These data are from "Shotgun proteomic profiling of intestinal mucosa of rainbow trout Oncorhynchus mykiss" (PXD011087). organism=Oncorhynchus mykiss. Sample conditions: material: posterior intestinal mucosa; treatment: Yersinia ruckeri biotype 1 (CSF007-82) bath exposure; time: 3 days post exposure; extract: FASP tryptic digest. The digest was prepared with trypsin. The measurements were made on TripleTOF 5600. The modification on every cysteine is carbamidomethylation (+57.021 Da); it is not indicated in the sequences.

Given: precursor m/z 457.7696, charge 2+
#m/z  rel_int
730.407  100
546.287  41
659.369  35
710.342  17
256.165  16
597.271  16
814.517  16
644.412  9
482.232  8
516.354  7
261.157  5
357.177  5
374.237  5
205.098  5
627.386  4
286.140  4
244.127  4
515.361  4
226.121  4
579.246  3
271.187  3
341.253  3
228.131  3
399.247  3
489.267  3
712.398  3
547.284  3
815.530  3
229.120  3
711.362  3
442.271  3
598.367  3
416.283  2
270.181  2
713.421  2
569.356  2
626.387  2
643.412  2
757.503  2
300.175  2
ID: ALALGDLNK
How sure: 99%
Runners-up: -
Molecular formula: C40H71N11O13; Mass error: +1.5 ppm; Share of listed intensity explained: 63%; Bond coverage: 6 of 8; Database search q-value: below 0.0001
Assigned peaks: 261.157 y2, 374.237 y3, 489.267 y4, 546.287 y5, 659.369 y6, 730.407 y7, 256.165 b3, 244.127 y2-NH3, 712.398 y7-H2O, 228.131 LN internal, 229.120 DL internal, 286.140 LGD internal, 357.177 ALGD internal